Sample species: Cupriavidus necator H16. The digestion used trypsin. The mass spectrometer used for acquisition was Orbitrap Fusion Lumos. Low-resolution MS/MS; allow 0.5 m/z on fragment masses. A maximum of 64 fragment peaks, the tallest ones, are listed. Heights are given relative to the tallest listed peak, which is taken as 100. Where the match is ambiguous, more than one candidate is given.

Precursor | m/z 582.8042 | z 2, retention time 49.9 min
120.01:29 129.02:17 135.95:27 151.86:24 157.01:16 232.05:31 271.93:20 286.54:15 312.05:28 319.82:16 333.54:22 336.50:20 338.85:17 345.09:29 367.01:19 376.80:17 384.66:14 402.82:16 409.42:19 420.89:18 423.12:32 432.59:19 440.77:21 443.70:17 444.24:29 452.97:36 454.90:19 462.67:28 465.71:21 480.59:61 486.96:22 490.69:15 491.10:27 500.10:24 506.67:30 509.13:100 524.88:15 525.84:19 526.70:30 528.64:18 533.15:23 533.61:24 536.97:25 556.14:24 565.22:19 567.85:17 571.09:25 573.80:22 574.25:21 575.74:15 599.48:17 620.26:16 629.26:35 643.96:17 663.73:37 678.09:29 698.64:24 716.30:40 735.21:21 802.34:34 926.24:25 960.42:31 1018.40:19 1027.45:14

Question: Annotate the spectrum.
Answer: 232.05: y2 +GR | 345.09: y3 +I | 444.24: y4 +V | 629.26: y6 +GK | 716.30: y7 +S | 423.12: y8^2 +E | 960.42: y9 +D | 480.59: y9^2 | 509.13: y10^2 +G | 157.01: y1-H2O | 802.34: b8-H2O | 573.80: precursor-H2O^2

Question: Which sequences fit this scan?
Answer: FGDESGKVIGR
Posterior probability: 99%
Other contenders: nothing close